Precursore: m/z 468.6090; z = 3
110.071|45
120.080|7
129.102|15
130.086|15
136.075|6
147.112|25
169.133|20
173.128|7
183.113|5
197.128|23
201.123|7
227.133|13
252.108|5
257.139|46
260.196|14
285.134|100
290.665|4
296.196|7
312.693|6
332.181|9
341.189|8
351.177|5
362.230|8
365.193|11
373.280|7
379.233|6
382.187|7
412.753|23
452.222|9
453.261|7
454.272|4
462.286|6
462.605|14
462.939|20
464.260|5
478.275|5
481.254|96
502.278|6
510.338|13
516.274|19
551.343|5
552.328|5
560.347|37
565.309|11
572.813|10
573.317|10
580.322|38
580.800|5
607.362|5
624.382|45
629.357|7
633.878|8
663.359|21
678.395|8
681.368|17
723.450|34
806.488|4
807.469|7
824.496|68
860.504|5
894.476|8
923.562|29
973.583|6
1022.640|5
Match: HFPVVTVNHILK
Confidence in the match: confident, 99%
Modifications: none
Explained intensity: 93%
Neutral mass: 1402.805 Da
Stretches of unproven order: none
Annotation: 110.071: Imm-H, 120.080: Imm-F, 129.102: y1-H2O, 130.086: y1-NH3, 147.112: y1, 169.133: internal PV-CO, 173.128: internal VT-CO, 183.113: internal VT-H2O, 197.128: internal PV, 201.123: internal VT, 252.108: internal NH, 257.139: a2, 260.196: y2, 285.134: b2, 290.665: b5²⁺, 296.196: internal PVV, 312.693: y5²⁺, 332.181: b6-H2O²⁺, 341.189: b6²⁺, 351.177: internal VNH, 362.230: y6²⁺, 365.193: internal NHI, 373.280: y3, 382.187: b3, 412.753: y7²⁺, 452.222: internal TVNH, 453.261: a4, 462.286: y8²⁺, 462.605: p-H2O³⁺, 462.939: p-H2O³⁺ iso1, 464.260: internal VNHI, 478.275: internal NHIL, 481.254: b4, 510.338: y4, 516.274: b9²⁺, 551.343: y10-H2O²⁺, 552.328: a5, 560.347: y10²⁺, 572.813: b10²⁺, 573.317: b10²⁺ iso1, 580.322: b5, 607.362: y5-NH3, 624.382: y5, 629.357: b11²⁺, 633.878: y11²⁺, 663.359: b6-H2O, 681.368: b6, 723.450: y6, 806.488: y7-H2O, 807.469: y7-NH3, 824.496: y7, 894.476: b8, 923.562: y8, 1022.640: y9

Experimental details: Experimental condition: run type: standard. Note that fragmentation was by HCD. These are synthetic peptides, not a digest.